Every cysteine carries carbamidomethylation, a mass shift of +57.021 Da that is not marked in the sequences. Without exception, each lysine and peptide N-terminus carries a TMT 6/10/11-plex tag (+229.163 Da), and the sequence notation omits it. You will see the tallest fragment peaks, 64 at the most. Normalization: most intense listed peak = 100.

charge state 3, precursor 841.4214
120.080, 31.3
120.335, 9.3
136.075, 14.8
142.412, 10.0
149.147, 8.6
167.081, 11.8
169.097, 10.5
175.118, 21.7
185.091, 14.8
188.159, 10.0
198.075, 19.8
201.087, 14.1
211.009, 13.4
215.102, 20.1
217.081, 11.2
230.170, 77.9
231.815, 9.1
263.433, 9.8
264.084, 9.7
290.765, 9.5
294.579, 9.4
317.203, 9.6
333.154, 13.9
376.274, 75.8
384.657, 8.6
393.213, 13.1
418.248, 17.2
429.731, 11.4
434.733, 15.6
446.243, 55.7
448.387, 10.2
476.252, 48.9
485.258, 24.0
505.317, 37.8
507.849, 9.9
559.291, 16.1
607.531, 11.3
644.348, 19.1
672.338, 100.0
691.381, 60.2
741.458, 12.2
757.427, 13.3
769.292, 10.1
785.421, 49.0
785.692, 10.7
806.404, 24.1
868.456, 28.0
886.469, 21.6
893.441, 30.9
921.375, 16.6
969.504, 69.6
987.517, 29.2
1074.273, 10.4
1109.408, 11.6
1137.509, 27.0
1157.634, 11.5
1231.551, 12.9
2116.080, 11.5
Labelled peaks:
376.274	y1+ +K
505.317	y2+ +E
691.381	y4+ +GE
806.404	y5+ +N[+0.9840]
893.441	y6+ +S
1137.509	y8+ +DE
317.203	b1+ +S
446.243	b2+ +E
672.338	b4+ +PE
785.421	b5+ +L
886.469	b6+ +T
987.517	b7+ +T
868.456	b6-H2O+
969.504	b7-H2O+
418.248	a2+
644.348	a4+
757.427	a5+
201.087	internal-AE
215.102	internal-VD
217.081	internal-ES
230.170	whole tag
Top hit: SEPELTTVAEVDESN[+0.9840]GEEK
How sure: secure
Calculated mass: 2521.2325 Da | Intensity explained: 61% | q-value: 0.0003 | From protein: Pleckstrin homology domain-containing family A member 5 (PLEKHA5, Q9HAU0) | Precursor neutral mass: 2521.242 Da

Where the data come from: The analysed material came from Homo sapiens. Conditions of this sample: strain: KKU-213; material: biliary tract cancer cells; extract: whole proteome. Protease for the digest: trypsin. Acquisition was done on Q Exactive.